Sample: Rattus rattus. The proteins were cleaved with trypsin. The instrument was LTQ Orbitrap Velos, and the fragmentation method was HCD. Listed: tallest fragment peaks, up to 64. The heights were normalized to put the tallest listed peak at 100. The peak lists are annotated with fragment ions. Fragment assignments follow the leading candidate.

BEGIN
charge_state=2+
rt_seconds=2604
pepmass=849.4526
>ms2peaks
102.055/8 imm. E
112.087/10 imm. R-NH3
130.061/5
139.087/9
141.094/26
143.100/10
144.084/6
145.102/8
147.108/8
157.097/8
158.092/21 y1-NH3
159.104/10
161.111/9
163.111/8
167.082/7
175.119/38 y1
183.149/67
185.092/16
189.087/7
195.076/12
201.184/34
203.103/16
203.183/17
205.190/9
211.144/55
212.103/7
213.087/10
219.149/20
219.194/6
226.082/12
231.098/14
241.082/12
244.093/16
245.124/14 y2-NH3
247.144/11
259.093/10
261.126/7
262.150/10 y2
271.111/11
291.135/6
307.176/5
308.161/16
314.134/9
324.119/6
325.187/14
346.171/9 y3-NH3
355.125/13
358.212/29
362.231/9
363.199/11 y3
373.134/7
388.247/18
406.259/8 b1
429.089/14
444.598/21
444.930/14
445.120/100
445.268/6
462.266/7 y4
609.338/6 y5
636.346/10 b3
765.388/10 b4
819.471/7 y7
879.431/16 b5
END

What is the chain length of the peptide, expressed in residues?
It contains 12 residues.

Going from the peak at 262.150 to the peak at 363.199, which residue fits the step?
Observed 101.049, residue mass 101.048, matched to threonine (T).

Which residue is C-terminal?
Arginine, written R.

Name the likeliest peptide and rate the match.
[+304.2054]-TTEENPIFVTSR, almost certain, 99%

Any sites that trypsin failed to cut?
None present.

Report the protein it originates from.
Serine/threonine-protein kinase TBK1 (Tbk1, D4A7D3, Rattus norvegicus), residues 373 to 384.

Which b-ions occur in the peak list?
b1, b3, b4 and b5.

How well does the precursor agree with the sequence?
The calculated m/z equals 849.4542; accordingly, the error equals -1.9 ppm.